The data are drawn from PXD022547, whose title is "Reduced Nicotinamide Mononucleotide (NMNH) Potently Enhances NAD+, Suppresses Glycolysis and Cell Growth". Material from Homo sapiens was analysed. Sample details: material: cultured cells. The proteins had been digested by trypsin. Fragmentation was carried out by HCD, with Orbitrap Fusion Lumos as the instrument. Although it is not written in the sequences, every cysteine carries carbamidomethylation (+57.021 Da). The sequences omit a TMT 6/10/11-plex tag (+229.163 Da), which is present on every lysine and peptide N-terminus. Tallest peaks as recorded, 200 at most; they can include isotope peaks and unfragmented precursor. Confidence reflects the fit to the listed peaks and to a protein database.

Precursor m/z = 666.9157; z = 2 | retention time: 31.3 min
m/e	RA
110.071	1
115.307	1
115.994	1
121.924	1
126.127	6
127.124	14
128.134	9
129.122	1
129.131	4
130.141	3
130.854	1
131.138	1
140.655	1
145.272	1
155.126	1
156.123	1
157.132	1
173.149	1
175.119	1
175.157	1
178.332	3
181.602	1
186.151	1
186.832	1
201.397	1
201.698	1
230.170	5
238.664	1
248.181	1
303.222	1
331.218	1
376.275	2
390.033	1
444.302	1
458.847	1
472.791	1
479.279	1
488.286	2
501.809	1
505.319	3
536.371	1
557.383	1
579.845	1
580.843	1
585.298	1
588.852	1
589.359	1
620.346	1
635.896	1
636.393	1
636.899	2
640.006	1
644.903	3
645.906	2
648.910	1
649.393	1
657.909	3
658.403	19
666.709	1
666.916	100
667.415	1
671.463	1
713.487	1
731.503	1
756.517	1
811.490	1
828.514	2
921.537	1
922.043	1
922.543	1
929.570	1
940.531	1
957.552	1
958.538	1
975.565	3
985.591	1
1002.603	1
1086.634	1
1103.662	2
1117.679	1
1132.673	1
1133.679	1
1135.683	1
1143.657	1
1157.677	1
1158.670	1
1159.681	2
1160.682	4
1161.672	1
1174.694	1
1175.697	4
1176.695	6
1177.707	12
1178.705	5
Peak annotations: 376.275 [y1]; 505.319 [y2]; 620.346 [y3]; 1002.603 [y6]; 501.809 [y6²⁺]; 331.218 [b1]; 444.302 [b2]; 557.383 [b3]; 713.487 [b4]; 828.514 [b5]; 957.552 [b6]; 479.279 [b6²⁺]; 488.286 [y2-NH3]; 985.591 [y6-NH3]; 811.490 [b5-NH3]; 940.531 [b6-NH3]; 303.222 [a1]; 657.909 [precursor-H2O²⁺]; 658.403 [precursor-NH3²⁺]; 666.916 [precursor²⁺]; 230.170 [tag ion]; 126.127 [reporter ion]; 127.124 [reporter ion]; 128.134 [reporter ion]; 129.131 [reporter ion]; 130.141 [reporter ion]; 131.138 [reporter ion]; 667.415 [precursor²⁺ 13C]
Leading candidate: TLLRDEK
ID confidence: 0.99
Mods: only the fixed ones; Formula: C53[13C]8H107N13[15N]2O17; Precursor mass error: -0.7 ppm; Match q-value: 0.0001; Source protein: Talin-1 (TLN1, Q9Y490); Position in protein: 150-156; Taxon: Homo sapiens; Observed mass: 1331.817 Da; Stretches of unproven order: none